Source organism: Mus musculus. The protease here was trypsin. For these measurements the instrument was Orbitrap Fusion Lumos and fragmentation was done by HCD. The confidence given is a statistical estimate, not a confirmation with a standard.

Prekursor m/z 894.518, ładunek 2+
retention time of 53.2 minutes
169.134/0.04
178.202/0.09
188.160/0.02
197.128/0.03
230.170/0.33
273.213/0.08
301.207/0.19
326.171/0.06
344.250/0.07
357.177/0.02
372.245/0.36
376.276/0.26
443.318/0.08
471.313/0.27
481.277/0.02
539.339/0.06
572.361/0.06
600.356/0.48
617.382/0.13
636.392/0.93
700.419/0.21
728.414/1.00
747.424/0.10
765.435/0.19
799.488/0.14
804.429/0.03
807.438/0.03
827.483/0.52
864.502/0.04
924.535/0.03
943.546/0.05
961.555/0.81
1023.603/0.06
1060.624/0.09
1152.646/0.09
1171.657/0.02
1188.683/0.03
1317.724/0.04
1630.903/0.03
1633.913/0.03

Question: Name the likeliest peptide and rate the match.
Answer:
1) [+229.1629]-AAVEQVPVEPYK[+229.1629] (high, 99%)

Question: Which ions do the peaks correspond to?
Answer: y1 (376.276), y2 (539.339), y3 (636.392), y4 (765.435), y5 (864.502), y6 (961.555), y6(2+) (481.277), y7 (1060.624), y8 (1188.683), y9 (1317.724), b1 (301.207), b2 (372.245), b3 (471.313), b4 (600.356), b5 (728.414), b6 (827.483), b7 (924.535), b8 (1023.603), b9 (1152.646), y4-H2O (747.424), y6-H2O (943.546), y8-NH3 (1171.657), a1 (273.213), a2 (344.250), a3 (443.318), a4 (572.361), a5 (700.419), a6 (799.488), int(VP-CO) (169.134), int(VP) (197.128), int(PVE) (326.171), int(VEQ) (357.177), tag ion (230.170)

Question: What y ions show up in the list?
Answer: y1, y2, y3, y4, y5, y6, y7, y8 and y9.

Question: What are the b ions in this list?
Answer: b1, b2, b3, b4, b5, b6, b7, b8 and b9.